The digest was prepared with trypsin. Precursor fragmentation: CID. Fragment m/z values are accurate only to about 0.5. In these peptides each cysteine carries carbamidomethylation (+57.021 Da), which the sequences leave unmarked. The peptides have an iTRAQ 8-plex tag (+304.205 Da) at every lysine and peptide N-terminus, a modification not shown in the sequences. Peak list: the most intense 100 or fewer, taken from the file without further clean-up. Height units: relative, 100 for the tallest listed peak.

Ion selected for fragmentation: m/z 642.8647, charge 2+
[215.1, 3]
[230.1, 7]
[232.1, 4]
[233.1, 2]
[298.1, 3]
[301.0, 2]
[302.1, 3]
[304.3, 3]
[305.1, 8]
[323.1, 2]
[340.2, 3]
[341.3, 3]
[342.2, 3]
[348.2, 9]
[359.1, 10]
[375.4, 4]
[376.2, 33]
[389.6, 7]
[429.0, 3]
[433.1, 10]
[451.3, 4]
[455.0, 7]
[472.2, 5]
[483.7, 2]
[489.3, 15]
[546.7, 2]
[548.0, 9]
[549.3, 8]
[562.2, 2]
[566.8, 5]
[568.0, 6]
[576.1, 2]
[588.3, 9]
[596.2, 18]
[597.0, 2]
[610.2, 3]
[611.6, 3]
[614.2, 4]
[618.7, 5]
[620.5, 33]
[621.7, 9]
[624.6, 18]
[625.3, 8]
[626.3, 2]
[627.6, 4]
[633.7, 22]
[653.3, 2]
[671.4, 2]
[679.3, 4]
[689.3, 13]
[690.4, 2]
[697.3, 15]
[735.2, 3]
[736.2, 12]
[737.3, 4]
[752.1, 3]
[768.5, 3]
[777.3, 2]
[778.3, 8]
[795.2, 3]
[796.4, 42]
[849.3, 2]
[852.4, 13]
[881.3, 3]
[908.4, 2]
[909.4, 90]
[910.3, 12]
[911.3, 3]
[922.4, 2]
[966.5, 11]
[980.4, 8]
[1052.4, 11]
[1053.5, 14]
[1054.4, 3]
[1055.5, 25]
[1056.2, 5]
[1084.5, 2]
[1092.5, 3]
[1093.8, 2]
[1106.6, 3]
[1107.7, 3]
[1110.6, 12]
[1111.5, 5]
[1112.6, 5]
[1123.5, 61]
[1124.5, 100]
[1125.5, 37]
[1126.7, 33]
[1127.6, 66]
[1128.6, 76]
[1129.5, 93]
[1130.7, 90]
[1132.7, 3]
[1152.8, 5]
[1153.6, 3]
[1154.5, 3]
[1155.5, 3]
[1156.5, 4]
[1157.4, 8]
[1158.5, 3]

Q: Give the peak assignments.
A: 232.1 y(2), 489.3 y(5), 588.3 y(6), 689.3 y(7), 852.4 y(8), 909.4 y(9), 433.1 b(2), 596.2 b(3), 697.3 b(4), 796.4 b(5), 966.5 b(7), 1053.5 b(8), 1110.6 b(9), 215.1 y(2)-NH3, 302.1 y(3)-NH3, 359.1 y(4)-NH3, 472.2 y(5)-NH3, 679.3 b(4)-H2O, 778.3 b(5)-H2O, 1092.5 b(9)-H2O, 348.2 a(1), 376.2 b(1) or y(4), 633.7 parent-H2O²⁺, 597.0 b(3)+i, 690.4 y(7)+i, 910.3 y(9)+i, 1054.4 b(8)+i, 1111.5 b(9)+i

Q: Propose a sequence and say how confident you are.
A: AGYTVIGSGR (99%)

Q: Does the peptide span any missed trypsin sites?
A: Zero missed sites.

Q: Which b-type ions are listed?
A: b2, b3, b4, b5, b7, b8 and b9.

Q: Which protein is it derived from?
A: NADPH-dependent aldehyde reductase ARI1 (ARI1, P53111), residues 27 to 36.